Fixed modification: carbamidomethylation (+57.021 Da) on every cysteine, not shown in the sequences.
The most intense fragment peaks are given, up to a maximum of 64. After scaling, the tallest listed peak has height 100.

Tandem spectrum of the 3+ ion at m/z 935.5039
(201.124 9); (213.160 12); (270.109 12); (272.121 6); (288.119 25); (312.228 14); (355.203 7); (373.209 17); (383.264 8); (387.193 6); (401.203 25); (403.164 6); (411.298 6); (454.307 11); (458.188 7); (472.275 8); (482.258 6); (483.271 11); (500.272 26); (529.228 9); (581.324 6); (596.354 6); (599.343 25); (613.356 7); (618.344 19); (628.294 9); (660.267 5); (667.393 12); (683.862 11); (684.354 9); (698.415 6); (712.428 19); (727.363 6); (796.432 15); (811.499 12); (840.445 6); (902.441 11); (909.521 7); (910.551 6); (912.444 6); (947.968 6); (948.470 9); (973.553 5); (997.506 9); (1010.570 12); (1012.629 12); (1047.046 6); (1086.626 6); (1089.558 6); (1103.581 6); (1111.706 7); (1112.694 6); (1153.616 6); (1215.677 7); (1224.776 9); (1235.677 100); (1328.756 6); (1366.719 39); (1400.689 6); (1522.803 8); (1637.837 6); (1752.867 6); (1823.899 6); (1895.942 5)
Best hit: ATDIVVLVVAADDGVMPQTIEAIQHAK [secure]
PTMs: none | Mass error: +3.9 ppm | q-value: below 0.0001 | Source protein: Translation initiation factor IF-2 (infB, Q7MYY7) | Residues the ladder does not order: A1-D3, G14-V15, P17-Q18, H25-K27
Marked peaks:
m/z 201.124: y2-17
m/z 213.160: IV internal
m/z 270.109: b3-18
m/z 272.121: DGV internal
m/z 288.119: b3
m/z 312.228: IVV internal
m/z 355.203: y3
m/z 373.209: a4
m/z 383.264: LVVA internal
m/z 401.203: b4
m/z 403.164: DGVM internal
m/z 411.298: VVLV internal
m/z 472.275: a5
m/z 482.258: b5-18
m/z 483.271: y4
m/z 500.272: b5
m/z 581.324: b6-18
m/z 596.354: y5
m/z 599.343: b6
m/z 618.344: y11^2
m/z 667.393: y6
m/z 683.862: y12^2
m/z 684.354: y12^2 13C
m/z 712.428: b7
m/z 796.432: y7
m/z 811.499: b8
m/z 909.521: y8
m/z 910.551: b9
m/z 912.444: y17^2
m/z 947.968: y18^2
m/z 948.470: y18^2 13C
m/z 997.506: y19^2
m/z 1010.570: y9
m/z 1047.046: y20^2
m/z 1103.581: y21^2
m/z 1235.677: y11
m/z 1366.719: y12
m/z 1522.803: y14
m/z 1637.837: y15
m/z 1752.867: y16
m/z 1823.899: y17

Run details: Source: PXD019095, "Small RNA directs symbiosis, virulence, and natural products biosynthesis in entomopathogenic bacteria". The sample was obtained from Photorhabdus laumondii. For digestion, trypsin was used. Run on Q Exactive.